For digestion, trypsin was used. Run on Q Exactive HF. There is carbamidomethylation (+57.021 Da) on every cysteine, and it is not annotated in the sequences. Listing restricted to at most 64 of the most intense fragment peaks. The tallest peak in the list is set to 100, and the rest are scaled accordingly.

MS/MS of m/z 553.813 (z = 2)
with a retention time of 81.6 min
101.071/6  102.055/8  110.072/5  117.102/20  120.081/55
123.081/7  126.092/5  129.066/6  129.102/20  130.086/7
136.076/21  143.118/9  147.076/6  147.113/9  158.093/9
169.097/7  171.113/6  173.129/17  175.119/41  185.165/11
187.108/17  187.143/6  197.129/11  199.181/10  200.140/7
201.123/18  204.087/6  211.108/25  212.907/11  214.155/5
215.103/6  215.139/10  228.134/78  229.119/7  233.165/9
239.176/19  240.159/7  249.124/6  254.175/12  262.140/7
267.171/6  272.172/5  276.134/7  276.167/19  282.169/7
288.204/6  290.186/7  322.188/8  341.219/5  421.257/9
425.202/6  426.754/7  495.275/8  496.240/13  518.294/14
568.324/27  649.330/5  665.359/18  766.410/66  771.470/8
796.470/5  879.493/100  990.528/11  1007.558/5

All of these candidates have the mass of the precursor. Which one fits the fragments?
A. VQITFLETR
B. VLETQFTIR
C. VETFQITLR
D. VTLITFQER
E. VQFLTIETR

Pick A, VQITFLETR. How many b and y ions match? 9 for A, 3 for B, 4 for C, 3 for D and 6 for E.

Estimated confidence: 99%
Annotation: immonium Q (101.071); immonium E (102.055); immonium F (120.081); y1-NH3 (158.093); y1 (175.119); internal-IT-CO (187.143); internal-IT-H2O (197.129); a2 (200.140); b2-NH3 (211.108); internal-IT (215.139); b2 (228.134); internal-TF (249.124); y2 (276.167); b3 (341.219); y8-H2O 2+ (495.275); y4 (518.294); y5 (665.359); y6 (766.410); y7 (879.493); y8-NH3 (990.528); y8 (1007.558)